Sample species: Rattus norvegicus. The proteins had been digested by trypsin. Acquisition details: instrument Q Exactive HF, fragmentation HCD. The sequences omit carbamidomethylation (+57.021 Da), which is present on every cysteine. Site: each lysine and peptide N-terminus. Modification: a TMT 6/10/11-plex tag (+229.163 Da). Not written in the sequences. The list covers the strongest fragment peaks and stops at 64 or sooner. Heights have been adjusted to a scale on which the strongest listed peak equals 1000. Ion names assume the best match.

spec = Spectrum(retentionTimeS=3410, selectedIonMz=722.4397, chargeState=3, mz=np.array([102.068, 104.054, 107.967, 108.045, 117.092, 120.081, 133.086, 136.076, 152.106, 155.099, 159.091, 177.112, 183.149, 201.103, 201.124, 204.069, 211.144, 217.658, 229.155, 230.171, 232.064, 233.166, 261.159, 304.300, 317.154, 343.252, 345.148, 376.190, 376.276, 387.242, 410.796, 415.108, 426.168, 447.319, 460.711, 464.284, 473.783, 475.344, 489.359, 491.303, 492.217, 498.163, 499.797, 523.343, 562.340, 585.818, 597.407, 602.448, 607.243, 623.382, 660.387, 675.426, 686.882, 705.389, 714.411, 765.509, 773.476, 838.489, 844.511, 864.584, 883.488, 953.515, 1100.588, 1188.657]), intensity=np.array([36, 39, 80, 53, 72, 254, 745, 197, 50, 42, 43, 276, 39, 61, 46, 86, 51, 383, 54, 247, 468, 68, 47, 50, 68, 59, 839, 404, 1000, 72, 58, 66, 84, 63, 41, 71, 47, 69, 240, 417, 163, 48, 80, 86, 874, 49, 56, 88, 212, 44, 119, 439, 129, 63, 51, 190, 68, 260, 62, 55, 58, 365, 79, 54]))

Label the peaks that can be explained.
136.076 = imm. Y, 230.171 = tag ion, 376.276 = y1, 489.359 = y2, 602.448 = y3, 660.387 = b4, 765.509 = y4, 773.476 = b5, 844.511 = b6, 864.584 = y5, 1188.657 = b10

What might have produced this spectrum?
YPVAIATAGDLVYLLK
Match confidence: very high, 99%
Alternative assignments: none